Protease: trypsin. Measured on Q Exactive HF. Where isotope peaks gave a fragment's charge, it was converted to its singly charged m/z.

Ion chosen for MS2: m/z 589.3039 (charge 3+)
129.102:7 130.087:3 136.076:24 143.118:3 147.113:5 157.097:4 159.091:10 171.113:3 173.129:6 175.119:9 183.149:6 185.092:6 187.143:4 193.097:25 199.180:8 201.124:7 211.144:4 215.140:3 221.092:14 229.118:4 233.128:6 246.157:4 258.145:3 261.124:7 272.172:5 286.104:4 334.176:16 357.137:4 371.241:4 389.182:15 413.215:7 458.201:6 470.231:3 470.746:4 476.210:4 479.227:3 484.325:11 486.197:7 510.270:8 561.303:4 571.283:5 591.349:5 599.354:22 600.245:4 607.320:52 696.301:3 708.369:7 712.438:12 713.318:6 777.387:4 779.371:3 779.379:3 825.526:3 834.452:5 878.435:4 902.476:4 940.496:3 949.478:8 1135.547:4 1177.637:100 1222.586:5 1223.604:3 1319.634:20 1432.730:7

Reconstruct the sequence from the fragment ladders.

The precursor, m/z 589.3039 with charge state 3+, has neutral mass 1764.890 Da.

The y-ion series, read from the C-terminus, with a start of 19.018 (water plus a proton):
y1 147.113: +128.095 = K
y3 413.215: +266.102 = tentatively E + H, order unknown
y4 510.270: +97.055 = P
y5 607.320: +97.050 = P
y7 834.452: +227.132 = tentatively A + R, or L/I + N, or Q + V, order unknown
y8 949.478: +115.026 = D
y9 1135.547: +186.069 = W
y10 1222.586: +87.039 = S
y11 1319.634: +97.048 = P
y12 1432.730: +113.096 = L/I
MH+ exceeds the last y ion by 333.17, corresponding to tentatively F + W, order unknown

The b ladder begins at 1.007 (a proton) and is read from the N-terminus:
b2 221.092: +220.085 = tentatively G + Y, order unknown
b3 334.176: +113.084 = L/I

That gives [220.085]LLPSWD[227.132]PP[266.102]K; these steps do not settle the rest. Each L may be isoleucine.

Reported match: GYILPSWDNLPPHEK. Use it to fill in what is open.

GY accounts for the 220.085 gap (calc. 220.085).
NL accounts for the 227.132 gap (calc. 227.127).
HE accounts for the 266.102 gap (calc. 266.102).
Its calculated mass is 1764.884 Da, and the precursor gives 1764.890.

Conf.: 99%
Peak assignments: 147.113 (y1); 413.215 (y3); 510.270 (y4); 607.320 (y5); 834.452 (y7); 949.478 (y8); 1135.547 (y9); 1222.586 (y10); 1319.634 (y11); 1432.730 (y12); 221.092 (b2); 334.176 (b3); 129.102 (y1-H2O); 130.087 (y1-NH3); 258.145 (y2-H2O); 193.097 (a2); 486.197 (internal PSWD); 600.245 (internal PSWDN); 136.076 (Imm-Y); 159.091 (Imm-W)